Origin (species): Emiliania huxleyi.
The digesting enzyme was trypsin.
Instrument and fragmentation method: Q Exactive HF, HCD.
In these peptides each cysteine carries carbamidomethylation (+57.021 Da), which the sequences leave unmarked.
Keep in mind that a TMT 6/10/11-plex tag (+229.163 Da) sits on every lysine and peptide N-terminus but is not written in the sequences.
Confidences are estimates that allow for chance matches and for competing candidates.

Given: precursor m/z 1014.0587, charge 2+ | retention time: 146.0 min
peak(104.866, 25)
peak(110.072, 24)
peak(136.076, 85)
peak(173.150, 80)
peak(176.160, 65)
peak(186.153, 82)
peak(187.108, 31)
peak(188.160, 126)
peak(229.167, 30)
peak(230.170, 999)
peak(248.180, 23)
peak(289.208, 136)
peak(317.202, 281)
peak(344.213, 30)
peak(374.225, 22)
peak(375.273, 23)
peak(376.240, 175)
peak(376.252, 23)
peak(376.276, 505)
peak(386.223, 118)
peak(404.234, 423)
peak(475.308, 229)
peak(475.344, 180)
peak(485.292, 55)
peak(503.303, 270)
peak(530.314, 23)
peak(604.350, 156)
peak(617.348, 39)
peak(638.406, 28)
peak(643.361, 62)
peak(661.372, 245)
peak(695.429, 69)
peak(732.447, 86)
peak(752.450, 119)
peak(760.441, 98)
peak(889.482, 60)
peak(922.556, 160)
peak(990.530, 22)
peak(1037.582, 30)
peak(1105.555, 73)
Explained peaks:
376.276	y1
475.344	y2
638.406	y3
695.429	y4
752.450	y5
922.556	y7
1037.582	y8
317.202	b1
404.234	b2
503.303	b3
604.350	b4
661.372	b5
760.441	b6
889.482	b7
990.530	b8
1105.555	b9
386.223	b2-H2O
485.292	b3-H2O
643.361	b5-H2O
289.208	a1
376.240	a2
475.308	a3
732.447	a6
187.108	int. SV
136.076	immonium Y
230.170	intact tag
Plausible peptides:
#1 SSVTGVETDGLGGYVK (99%)
PTMs: only the fixed ones; Chemical formula: C83[13C]8H149N19[15N]2O30; Precursor mass error: +2.0 ppm; Share of listed intensity explained: 88%; Backbone bonds with an ion: 14 of 15; Precursor neutral mass: 2026.103 Da; Residues the ladder does not order: G10-L11